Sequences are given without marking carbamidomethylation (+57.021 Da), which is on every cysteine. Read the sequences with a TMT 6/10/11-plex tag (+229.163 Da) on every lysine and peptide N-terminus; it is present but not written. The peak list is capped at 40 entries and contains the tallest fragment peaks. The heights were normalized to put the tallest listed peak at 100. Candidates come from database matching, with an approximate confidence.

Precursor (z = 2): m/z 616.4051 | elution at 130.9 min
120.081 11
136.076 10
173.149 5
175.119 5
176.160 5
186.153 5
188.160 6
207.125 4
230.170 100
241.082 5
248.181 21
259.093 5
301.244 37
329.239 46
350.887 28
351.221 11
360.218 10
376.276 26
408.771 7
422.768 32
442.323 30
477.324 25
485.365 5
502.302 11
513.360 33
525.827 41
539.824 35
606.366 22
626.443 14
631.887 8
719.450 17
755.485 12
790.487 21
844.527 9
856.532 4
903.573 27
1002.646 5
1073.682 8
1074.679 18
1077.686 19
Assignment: VLAIETK (0.99)
Molecular formula: C51[13C]8H104N10[15N]2O15
Theoretical neutral mass: 1230.7953 Da
Share of listed intensity explained: 58%
Backbone bonds with an ion: 6 of 6
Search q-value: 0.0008
Source protein: Gamma-tubulin complex component 2 (TUBGCP2, Q9BSJ2)
Location: 589-595
Protein's organism: Homo sapiens
Order not fixed by the main ion series: none
Assigned peaks:
- y1, 376.276
- y2, 477.324
- y3, 606.366
- y4, 719.450
- y5, 790.487
- y6, 903.573
- b1, 329.239
- b2, 442.323
- b3, 513.360
- b4, 626.443
- b5, 755.485
- b6, 856.532
- y4-18^2, 351.221
- a1, 301.244
- a3, 485.365
- tag ion, 230.170

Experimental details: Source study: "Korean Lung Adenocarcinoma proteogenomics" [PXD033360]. The specimen is from Homo sapiens. Proteins were proteolysed with trypsin. The measurements used Q Exactive as the mass spectrometer and HCD for fragmentation.